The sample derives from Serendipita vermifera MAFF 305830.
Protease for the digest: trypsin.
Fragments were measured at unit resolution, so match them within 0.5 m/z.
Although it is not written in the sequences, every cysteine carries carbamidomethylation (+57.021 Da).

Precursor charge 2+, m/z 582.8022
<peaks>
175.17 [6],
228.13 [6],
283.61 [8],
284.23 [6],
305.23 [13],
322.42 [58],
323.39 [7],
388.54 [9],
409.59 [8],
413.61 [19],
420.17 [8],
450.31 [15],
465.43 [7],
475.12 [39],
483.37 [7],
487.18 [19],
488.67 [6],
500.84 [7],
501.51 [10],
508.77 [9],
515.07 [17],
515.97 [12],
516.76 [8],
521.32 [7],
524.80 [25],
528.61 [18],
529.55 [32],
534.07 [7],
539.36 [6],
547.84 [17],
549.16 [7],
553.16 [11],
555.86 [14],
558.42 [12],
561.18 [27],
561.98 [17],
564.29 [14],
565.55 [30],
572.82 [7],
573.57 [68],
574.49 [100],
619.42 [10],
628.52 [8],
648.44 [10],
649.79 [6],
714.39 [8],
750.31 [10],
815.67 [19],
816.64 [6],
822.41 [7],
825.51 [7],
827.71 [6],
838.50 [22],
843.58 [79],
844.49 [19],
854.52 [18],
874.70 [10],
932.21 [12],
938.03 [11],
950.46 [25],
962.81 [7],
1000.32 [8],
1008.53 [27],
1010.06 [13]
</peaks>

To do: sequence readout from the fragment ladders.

At charge 2+, a precursor m/z of 582.8022 gives a neutral mass of 1163.590 Da.

y ions, from the C-terminus, starting at water plus a proton (19.018):
y1 175.17: +156.15 = R
y2 322.42: +147.25 = F
y 838.50: +516.08 = an unresolved gap
y 1008.53: +170.03 = maybe A + V, or G + L/I; order not shown
Subtracting the last y ion from MH+: 156.07 = R

b ions read from the N-terminal end; the starting point is a proton (1.007):
b2 228.13: +227.12 = maybe A + R, or K/Q + V, or L/I + N; order not shown
b 529.55: +301.42 = maybe D + W; order not shown
b 714.39: +184.84 = maybe A + N, or G + K/Q; order not shown
b 843.58: +129.19 = E
Mass difference, last b ion to MH+ minus H2O: 303.01 = maybe F + R, or M(+15.99) + R; order not shown

The complement of y 1008.53 lies 71.06 from b 228.13: A
The complement of y 838.50 lies 98.97 from b 228.13: V
The complement of y 838.50 lies 202.45 from b 529.55: maybe A + M, or D + S, or T + T; order not shown

Reading, N- to C-terminus: RAV(202.45 Da)(184.84 Da)EFR (unresolved stretches are given as masses).

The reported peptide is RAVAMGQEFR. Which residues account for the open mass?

- AM: calculated 202.078, observed 202.45
- GQ: calculated 185.080, observed 184.84
The whole peptide comes to 1163.587 Da, against 1163.590 measured.

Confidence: secure
Peak labels: 175.17: y1, 228.13: b2, 305.23: y2-NH3, 322.42: y2, 529.55: b5, 573.57: parent-H2O^2, 619.42: y5-NH3, 714.39: b7, 825.51: b8-H2O, 838.50: y7, 843.58: b8, 844.49: b8 M+1, 1008.53: y9